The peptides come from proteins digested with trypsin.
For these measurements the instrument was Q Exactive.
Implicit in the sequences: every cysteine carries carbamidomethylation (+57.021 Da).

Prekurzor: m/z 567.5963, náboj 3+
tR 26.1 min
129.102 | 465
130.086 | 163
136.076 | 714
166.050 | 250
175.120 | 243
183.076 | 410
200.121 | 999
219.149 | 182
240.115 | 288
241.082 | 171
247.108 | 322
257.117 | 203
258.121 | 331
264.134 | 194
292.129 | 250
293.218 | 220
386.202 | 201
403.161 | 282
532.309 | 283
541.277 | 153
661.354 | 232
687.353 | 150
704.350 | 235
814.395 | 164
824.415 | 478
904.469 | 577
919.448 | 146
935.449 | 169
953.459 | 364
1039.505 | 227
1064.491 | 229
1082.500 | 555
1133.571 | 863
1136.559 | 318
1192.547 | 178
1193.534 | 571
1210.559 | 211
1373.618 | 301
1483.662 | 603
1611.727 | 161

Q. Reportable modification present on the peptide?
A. Modifications to report: none.

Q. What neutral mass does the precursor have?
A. The neutral mass is 1699.767 Da, from (m/z − 1.00728) × 3.

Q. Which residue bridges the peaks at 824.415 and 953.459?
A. Gap 129.044: glutamate (E), residue mass 129.043.

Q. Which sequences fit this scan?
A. AQQYQEEYEKQEK
Reliability: high

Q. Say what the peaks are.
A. 136.076 (immonium Y); 1483.662 (y11-H2O); 1193.534 (y9-NH3); 1082.500 (y8); 824.415 (y6); 129.102 (y1-H2O); 183.076 (b2-NH3); 953.459 (y7); 1373.618 (y10); 532.309 (y4); 292.129 (internal-QY); 661.354 (y5); 1064.491 (y8-H2O); 1210.559 (y9); 386.202 (y3-H2O); 264.134 (internal-QY-CO); 1192.547 (y9-H2O); 935.449 (y7-H2O); 130.086 (y1-NH3); 1611.727 (y12-H2O)